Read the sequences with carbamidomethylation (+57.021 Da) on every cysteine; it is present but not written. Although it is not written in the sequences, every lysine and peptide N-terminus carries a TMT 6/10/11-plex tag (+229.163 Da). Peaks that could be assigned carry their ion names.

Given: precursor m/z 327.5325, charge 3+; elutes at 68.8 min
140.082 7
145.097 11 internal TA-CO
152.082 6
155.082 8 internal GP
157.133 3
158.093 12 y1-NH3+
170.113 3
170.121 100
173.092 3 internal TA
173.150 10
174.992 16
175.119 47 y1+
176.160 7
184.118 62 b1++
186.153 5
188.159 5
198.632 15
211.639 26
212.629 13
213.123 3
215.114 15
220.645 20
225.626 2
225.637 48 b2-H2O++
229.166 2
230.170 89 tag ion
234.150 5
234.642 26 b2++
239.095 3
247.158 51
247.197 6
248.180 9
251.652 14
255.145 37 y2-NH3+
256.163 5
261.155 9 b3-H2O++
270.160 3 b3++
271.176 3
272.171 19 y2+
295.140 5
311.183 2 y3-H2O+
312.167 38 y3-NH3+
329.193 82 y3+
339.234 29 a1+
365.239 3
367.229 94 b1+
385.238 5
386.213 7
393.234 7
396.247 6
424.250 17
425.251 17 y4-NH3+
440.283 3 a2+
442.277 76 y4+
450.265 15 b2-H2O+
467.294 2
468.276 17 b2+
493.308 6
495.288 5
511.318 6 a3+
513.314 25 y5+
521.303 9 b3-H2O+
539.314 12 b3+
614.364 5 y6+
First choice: HTALGPR
Estimated probability: 0.99
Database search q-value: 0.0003; Source protein: G-protein-signaling modulator 3 (GPSM3, Q9Y4H4); Position in protein: 47-53; Taxon: Homo sapiens; Observed mass: 979.576 Da

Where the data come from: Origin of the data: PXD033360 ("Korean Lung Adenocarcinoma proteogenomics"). The sample material stems from Homo sapiens. Sample details: material: lung tissue; clinical group: never-smoker lung adenocarcinoma without EGFR or ALK alteration; extract: tryptic peptides, high-pH reversed-phase fraction, global proteome; fraction: 15. Protease for the digest: trypsin. Fragment spectra were generated by HCD and measured on Q Exactive.